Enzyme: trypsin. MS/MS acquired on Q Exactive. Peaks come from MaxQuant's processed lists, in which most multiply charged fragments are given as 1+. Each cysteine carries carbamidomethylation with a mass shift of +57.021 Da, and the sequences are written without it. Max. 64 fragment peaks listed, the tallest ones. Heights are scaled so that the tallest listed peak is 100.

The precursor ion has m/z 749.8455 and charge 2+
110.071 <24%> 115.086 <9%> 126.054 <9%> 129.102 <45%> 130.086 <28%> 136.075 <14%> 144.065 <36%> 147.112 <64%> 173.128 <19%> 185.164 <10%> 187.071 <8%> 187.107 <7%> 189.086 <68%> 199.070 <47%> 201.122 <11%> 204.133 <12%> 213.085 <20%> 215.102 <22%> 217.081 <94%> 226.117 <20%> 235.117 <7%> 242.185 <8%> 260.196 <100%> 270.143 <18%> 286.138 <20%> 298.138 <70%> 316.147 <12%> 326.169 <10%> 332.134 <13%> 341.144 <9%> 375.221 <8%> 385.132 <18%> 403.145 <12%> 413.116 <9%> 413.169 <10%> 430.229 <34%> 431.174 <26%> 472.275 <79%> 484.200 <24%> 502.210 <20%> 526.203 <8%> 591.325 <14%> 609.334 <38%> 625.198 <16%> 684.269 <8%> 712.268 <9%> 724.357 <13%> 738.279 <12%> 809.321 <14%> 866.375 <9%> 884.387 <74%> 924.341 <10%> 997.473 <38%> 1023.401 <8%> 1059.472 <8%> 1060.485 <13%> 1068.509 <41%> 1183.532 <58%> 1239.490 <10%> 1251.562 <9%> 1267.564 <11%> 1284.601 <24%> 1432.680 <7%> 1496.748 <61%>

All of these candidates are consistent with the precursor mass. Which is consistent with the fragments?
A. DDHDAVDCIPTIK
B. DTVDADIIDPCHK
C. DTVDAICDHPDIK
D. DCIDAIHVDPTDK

Choice C, DTVDAICDHPDIK. Count of matched b and y ions: 3 for A, 8 for B, 15 for C and 1 for D.

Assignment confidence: confident
Interpreted peaks: 147.112 [y1] | 260.196 [y2] | 375.221 [y3] | 472.275 [y4] | 609.334 [y5] | 724.357 [y6] | 884.387 [y7] | 997.473 [y8] | 1068.509 [y9] | 1183.532 [y10] | 217.081 [b2] | 316.147 [b3] | 431.174 [b4] | 502.210 [b5] | 1239.490 [b11] | 129.102 [y1-H2O] | 130.086 [y1-NH3] | 242.185 [y2-H2O] | 591.325 [y5-H2O] | 866.375 [y7-H2O] | 199.070 [b2-H2O] | 298.138 [b3-H2O] | 413.169 [b4-H2O] | 484.200 [b5-H2O] | 189.086 [a2] | 173.128 [internal TV-CO] | 187.071 [internal DA] | 187.107 [internal VD-CO] | 201.122 [internal TV] | 213.085 [internal PD] | 215.102 [internal VD] | 235.117 [internal HP] | 286.138 [internal VDA] | 326.169 [internal PDI] | 526.203 [internal ICDH] | 110.071 [immonium H]